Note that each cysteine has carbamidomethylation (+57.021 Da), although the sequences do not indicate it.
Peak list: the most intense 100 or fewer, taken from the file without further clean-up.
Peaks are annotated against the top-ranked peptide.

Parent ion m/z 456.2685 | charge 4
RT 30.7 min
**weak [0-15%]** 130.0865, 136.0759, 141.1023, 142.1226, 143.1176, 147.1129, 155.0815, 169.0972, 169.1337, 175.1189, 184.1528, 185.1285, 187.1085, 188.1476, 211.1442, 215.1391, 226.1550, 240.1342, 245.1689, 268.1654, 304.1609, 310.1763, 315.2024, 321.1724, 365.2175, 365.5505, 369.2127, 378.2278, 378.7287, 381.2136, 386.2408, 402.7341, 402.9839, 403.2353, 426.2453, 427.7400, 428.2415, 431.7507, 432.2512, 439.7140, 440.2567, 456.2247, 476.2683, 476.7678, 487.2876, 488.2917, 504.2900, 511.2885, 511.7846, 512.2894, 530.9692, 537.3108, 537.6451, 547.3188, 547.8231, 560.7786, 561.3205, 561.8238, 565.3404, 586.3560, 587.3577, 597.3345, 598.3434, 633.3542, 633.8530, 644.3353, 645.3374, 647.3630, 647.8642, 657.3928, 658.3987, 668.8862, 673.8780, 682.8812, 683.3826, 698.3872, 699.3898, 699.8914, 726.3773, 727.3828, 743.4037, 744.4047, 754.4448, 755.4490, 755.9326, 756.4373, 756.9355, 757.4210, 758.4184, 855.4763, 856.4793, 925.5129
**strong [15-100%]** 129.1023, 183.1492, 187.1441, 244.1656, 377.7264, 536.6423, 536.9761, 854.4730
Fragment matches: y1-H2O 129.1023; y1-NH3 130.0865; int(PA-CO) 141.1023; y1 147.1129; int(PA) 169.0972; int(IP-CO) 183.1492; int(IP-CO)+i 184.1528; a2 187.1441; a2+i 188.1476; int(IP) 211.1442; b2 215.1391; y2-H2O 226.1550; int(AAP) 240.1342; y2 244.1656; y2+i 245.1689; int(PAV) 268.1654; y3 315.2024; y4-NH3 369.2127; y8(2+) 377.7264; y8(2+)+i 378.2278; y8(2+)+2i 378.7287; y4 386.2408; y15(4+) 402.7341; y15(4+)+i 402.9839; y15(4+)+2i 403.2353; y5 487.2876; y5+i 488.2917; y14(3+) 504.2900; int(PAVTAA) 511.2885; y15(3+) 536.6423; y15(3+)+i 536.9761; y15(3+)+2i 537.3108; y15(3+)+3i 537.6451; y6 586.3560; y6+i 587.3577; int(PITRE) 597.3345; int(PITRE)+i 598.3434; y7 657.3928; y7+i 658.3987; y13(2+) 699.3898; y13(2+)+i 699.8914; int(PITREE) 726.3773; int(PITREE)+i 727.3828; y8 754.4448; y8+i 755.4490; y14(2+) 755.9326; y14(2+)+i 756.4373; y14(2+)+2i 756.9355
Sequence: TIPITREEKPAVTAAPK
Posterior probability: 0.99
Chemical formula: C81H140N22O25; Calculated mass: 1821.0360 Da; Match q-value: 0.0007; Protein's organism: Homo sapiens

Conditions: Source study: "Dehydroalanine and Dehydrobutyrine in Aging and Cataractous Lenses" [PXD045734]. The sample was obtained from Homo sapiens. Experimental condition: material: lens fiber cells; extract: urea-insoluble fraction; lens region: cortex. Cleaved with trypsin. Mass spectrometer: Q Exactive. Fragmentation method: HCD.